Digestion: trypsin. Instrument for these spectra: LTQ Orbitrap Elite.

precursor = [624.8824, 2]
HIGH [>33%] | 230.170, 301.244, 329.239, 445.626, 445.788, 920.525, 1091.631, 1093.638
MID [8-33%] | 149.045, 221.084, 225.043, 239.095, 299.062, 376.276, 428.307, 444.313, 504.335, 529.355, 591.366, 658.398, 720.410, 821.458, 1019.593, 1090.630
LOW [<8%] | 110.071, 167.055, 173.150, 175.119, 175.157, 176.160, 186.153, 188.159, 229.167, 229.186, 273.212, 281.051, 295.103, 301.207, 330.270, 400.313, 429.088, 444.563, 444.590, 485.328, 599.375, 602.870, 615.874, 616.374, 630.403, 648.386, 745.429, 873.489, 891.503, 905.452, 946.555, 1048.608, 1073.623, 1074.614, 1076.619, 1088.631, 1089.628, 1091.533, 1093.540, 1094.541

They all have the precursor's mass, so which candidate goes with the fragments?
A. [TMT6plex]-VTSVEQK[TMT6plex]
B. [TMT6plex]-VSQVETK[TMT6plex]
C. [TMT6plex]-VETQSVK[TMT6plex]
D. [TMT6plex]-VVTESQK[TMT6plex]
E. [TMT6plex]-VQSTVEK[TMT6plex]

D. b and y ions with a match: 6 for A, 4 for B, 4 for C, 12 for D and 4 for E.

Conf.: 0.99
Annotation: 376.276 y(1) +K[TMT6plex]; 504.335 y(2) +Q; 591.366 y(3) +S; 720.410 y(4) +E; 821.458 y(5) +T; 920.525 y(6) +V; 329.239 b(1) +[TMT6plex]-V; 428.307 b(2) +V; 529.355 b(3) +T; 658.398 b(4) +E; 745.429 b(5) +S; 873.489 b(6) +Q; 301.244 a(1); 400.313 a(2); 630.403 a(4); 615.874 precursor-H2O(2+); 616.374 precursor-NH3(2+); 230.170 tag ion